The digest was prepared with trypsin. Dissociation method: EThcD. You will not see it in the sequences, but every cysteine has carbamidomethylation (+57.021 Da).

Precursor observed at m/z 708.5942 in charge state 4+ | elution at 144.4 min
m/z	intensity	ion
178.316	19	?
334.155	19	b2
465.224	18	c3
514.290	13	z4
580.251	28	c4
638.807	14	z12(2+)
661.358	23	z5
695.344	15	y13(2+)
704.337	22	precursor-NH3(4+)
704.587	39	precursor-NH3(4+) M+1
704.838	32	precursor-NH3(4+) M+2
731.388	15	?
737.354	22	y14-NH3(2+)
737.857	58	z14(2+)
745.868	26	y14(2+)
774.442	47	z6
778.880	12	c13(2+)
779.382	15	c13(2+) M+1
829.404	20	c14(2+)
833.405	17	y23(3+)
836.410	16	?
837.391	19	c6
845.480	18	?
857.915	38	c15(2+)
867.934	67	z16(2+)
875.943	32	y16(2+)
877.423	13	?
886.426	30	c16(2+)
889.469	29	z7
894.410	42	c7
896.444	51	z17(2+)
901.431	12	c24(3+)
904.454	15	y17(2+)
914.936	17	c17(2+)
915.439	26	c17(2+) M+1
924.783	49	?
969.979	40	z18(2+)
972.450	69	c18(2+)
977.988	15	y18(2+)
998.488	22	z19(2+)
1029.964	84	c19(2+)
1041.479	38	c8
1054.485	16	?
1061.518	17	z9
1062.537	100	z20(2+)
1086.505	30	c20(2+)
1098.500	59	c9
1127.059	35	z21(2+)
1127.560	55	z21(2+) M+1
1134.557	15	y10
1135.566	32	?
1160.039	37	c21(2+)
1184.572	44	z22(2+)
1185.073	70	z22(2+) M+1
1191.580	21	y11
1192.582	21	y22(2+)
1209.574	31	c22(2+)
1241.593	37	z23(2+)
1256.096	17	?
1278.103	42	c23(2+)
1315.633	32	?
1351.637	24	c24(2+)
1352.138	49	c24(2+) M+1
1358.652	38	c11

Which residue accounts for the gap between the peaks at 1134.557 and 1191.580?
Peak-to-peak difference 57.023; matches glycine (G), residue mass 57.021.

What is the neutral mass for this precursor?
The calculation (m/z − 1.00728) × 4 returns 2830.348 Da.

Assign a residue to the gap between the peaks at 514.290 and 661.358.
Between the peaks lies a gap of 147.068, matching phenylalanine (F), for which the residue mass is 147.068.

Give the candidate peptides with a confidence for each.
1. WFNDEKGFGFITPTGGGDDLFVHFK (secure)

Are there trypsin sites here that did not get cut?
1, located after K6.

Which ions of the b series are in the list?
b2.

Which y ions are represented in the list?
y10, y11, y13, y14, y16, y17, y18, y22 and y23.

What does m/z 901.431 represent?
At m/z 901.431: c24(3+), corresponding to the first 24 residues (WFNDEKGFGFITPTGGGDDLFVHF), charge 3+.